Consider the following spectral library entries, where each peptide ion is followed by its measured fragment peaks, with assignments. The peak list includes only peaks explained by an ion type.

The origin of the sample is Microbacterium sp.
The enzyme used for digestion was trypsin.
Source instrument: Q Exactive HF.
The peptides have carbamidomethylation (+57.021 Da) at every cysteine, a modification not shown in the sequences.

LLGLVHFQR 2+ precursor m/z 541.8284
84.0448 2 imm(Q-NH3)
86.0969 100 imm(L/I)
110.0717 9 imm(H)
120.0808 6 imm(F)
143.1174 6 internal LG-CO
158.0926 2 y1-NH3
171.1140 2 internal LG
175.1187 20 y1
199.1802 26 a2
227.1760 10 b2
284.1965 16 b3
450.2473 7 y3
587.3022 21 y4
686.3721 12 y5
799.4578 2 y6
856.4803 33 y7
Match probability: 0.99

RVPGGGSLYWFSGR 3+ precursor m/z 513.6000
112.0875 5 imm(R-NH3)
120.0809 47 b2-NH3++
136.0757 100 imm(Y)
158.0924 10 y1-NH3
159.0914 46 imm(W)
175.1191 31 y1
197.1288 2 internal VP
232.1415 6 y2
256.1764 5 b2
302.1456 2 y3-NH3
319.1724 15 y3
393.2240 32 b4-NH3
449.2146 2 y4-NH3
466.2407 39 y4
524.2982 3 b6
583.3301 9 a7
593.3160 11 b7-H2O
611.3265 25 b7
652.3202 44 y5
696.4158 20 a8
724.4128 26 b8
815.3851 25 y6
859.4790 12 a9
887.4684 14 b9
Match probability: 0.99